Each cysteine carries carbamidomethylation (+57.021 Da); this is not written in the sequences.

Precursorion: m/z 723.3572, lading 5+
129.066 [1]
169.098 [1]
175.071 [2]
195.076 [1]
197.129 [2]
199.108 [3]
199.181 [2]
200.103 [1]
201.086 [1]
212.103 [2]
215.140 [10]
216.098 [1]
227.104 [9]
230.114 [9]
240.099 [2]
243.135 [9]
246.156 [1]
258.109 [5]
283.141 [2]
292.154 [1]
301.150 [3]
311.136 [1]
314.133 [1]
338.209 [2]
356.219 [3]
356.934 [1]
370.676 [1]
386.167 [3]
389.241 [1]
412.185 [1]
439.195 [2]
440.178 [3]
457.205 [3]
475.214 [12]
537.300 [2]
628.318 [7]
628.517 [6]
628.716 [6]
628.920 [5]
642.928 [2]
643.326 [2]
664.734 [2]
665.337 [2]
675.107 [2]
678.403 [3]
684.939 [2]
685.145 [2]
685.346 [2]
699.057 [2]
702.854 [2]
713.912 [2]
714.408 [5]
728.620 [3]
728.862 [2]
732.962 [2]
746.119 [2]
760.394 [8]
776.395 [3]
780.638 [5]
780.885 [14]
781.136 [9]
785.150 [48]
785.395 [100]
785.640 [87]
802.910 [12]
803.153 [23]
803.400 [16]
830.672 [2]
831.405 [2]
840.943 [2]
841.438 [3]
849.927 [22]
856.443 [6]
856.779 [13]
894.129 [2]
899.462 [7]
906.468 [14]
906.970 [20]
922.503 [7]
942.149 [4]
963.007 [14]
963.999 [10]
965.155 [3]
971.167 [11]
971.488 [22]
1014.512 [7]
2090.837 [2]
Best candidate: SSTQAPESQESQEELHYATLNFPGVRPRPEAR picked at isotope +1
Estimated confidence: likely, 65%
Other possibilities: SSTQAPESQ(deam)ESQEELHYATLNFPGVRPRPEAR (long shot, 10%); SSTQAPESQESQ(deam)EELHYATLNFPGVRPRPEAR (long shot, 10%)
From protein: Sialic acid-binding Ig-like lectin 10 (SIGLEC10, Q96LC7)
Fragment ions, taking the likeliest candidate:
b2: 175.07
y2: 246.16
b3-18: 258.11
b4-18: 386.17
b5-18: 457.21
b5: 475.21
y14^3: 537.30
y22^3: 856.44
y22^3 isotope: 856.78
y23^3: 899.46
y16^2: 922.50
y24^3: 942.15
y25^3: 971.17

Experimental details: Sample organism: Homo sapiens. The peptides result from digestion with trypsin. MS/MS fragmentation: HCD.